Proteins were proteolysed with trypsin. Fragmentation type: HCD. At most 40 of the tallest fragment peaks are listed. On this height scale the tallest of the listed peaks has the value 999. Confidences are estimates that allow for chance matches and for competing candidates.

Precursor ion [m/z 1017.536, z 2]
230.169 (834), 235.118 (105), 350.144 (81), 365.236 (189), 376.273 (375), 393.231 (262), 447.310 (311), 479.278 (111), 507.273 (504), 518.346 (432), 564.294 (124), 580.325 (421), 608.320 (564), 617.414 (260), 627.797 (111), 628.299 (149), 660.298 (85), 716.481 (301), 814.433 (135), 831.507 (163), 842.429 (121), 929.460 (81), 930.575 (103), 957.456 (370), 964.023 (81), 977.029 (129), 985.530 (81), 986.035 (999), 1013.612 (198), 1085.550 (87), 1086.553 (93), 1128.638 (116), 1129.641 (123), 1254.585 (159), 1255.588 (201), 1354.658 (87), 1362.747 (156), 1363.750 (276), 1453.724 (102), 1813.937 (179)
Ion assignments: {"376.273": "y1+ +K(+229.16)", "447.310": "y2+ +A", "518.346": "y3+ +A", "617.414": "y4+ +V", "716.481": "y5+ +V", "831.507": "y6+ +D", "930.575": "y7+ +V", "393.231": "b1+ +(+229.16)-Y", "507.273": "b2+ +N", "608.320": "b3+ +T", "842.429": "b5+ +PH", "957.456": "b6+ +D", "1013.612": "y8-CH4SO+", "1128.638": "y9-CH4SO+", "1362.747": "y11-CH4SO+", "1254.585": "b9-CH4SO+", "365.236": "a1+", "479.278": "a2+", "580.325": "a3+", "814.433": "a5+", "929.460": "a6+", "985.530": "p-CH4SO++", "235.118": "int. PH", "350.144": "int. PHD", "230.169": "cleaved tag", "1129.641": "y9-CH4SO+ isotope", "1255.588": "b9-CH4SO+ isotope"}
Top candidate: (+229.16)-YNTPHDM(+15.99)VDVVAAK(+229.16) 0.99
PTMs: a TMT 6/10/11-plex tag on the N-terminus, oxidation on M7 and a TMT 6/10/11-plex tag on K14 | Molecular formula: C84[13C]8H146N20[15N]2O27S | Share of listed intensity explained: 73% | Cleavages seen: 12 of 13 | Precursor neutral mass: 2033.057 Da | Stretches of unproven order: P4-H5